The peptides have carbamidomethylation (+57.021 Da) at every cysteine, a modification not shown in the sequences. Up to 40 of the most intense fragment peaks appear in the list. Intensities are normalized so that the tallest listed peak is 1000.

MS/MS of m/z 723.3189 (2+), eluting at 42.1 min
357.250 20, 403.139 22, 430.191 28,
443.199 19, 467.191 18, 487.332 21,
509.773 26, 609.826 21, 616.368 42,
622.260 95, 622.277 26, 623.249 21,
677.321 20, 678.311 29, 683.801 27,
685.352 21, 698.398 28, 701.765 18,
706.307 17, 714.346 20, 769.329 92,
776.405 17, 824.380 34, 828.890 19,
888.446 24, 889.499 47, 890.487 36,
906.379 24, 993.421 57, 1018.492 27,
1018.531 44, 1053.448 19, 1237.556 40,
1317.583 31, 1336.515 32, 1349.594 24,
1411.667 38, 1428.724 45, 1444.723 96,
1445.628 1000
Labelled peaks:
| m/z | ion |
|---|---|
| 622.260 | y(7) |
| 677.321 | b(6) |
| 769.329 | y(8) |
| 824.380 | b(7) |
| 906.379 | y(9) |
| 993.421 | y(10) |
| 1237.556 | y(12) |
| 1317.583 | y(13)-NH3 |
| 1445.628 | parent |
Assignment: [Gln->pyro-Glu]-QPIMSHFGGGGCSK (90%)
Modified residues: cyclisation to pyroglutamate on the N-terminus | Molecular formula: C61H92N18O19S2 | Mass error: +0.3 ppm | Matched intensity: 61% | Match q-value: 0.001 | Protein: trypsin (CFI, A0A8K9XLC9)

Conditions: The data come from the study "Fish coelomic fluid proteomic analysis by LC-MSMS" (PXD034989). The protease used was trypsin. Instrument of acquisition: timsTOF Pro.